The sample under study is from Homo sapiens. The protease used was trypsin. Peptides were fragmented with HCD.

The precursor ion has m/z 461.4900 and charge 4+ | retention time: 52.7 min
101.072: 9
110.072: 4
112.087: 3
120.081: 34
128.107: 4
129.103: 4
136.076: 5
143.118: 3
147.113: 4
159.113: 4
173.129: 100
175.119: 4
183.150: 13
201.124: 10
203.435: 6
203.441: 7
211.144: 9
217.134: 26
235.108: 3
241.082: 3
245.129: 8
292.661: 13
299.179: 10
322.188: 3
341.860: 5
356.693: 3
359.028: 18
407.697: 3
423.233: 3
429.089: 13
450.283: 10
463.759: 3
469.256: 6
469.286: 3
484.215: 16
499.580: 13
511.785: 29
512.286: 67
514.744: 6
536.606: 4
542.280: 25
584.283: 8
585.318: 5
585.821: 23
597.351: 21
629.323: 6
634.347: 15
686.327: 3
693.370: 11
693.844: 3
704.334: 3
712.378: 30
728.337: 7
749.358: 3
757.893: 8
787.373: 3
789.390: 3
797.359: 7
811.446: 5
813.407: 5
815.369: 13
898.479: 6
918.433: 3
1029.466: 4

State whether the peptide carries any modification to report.
No reportable modification.

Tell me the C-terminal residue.
K (lysine).

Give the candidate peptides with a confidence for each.
SLQESRPFSVDFFRK
Confidence in the match: 0.90

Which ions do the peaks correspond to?
173.13: a2
120.08: Imm-F
712.38: y5
217.13: y3-NH3++
597.35: y4
693.37: y11++
299.18: y4++
201.12: b2
450.28: y3
101.07: Imm-Q
757.89: y12++
898.48: y7
811.45: y6
813.41: y13-NH3++
129.10: y1-H2O
147.11: y1
356.69: y5++
112.09: Imm-R-NH3

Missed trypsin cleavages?
1 in total, after R14.

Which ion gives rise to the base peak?
The peak at m/z 173.129 is assigned to a2, which represents the first 2 residues (SL), charge 1+, minus CO.